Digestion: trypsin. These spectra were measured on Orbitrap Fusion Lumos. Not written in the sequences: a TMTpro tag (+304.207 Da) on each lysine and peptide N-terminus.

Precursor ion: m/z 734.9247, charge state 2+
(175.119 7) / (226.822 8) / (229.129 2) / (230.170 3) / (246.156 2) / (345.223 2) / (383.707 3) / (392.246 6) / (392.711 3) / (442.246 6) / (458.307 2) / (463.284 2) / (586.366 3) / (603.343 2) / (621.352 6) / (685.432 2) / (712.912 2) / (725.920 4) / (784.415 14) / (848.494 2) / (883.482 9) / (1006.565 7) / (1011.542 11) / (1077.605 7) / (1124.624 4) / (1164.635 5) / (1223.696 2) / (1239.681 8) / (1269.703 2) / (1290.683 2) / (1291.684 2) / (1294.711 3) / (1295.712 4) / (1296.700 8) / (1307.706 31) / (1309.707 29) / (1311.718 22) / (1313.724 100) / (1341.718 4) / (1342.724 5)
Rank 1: SAGTYVQIVAR
Reliability: 99%
Molecular formula: C59[13C]7H110N16[15N]2O19
Theoretical neutral mass: 1467.8370 Da
Precursor error: -1.5 ppm
Intensity explained: 27%
Cleavages seen: 9 of 10
Measured neutral mass: 1467.835 Da
Order not fixed by the main ion series: G3-T4
Peak labels: y1 175.12, y2-NH3 229.13, y2 246.16, y3 345.22, b1 392.25, y4 458.31, b2 463.28, y5 586.37, b4-H2O 603.34, b4 621.35, y6 685.43, p-H2O²⁺ 725.92, b5 784.42, y7 848.49, b6 883.48, y9 1006.57, b7 1011.54, y10 1077.61, b8 1124.62, b9 1223.70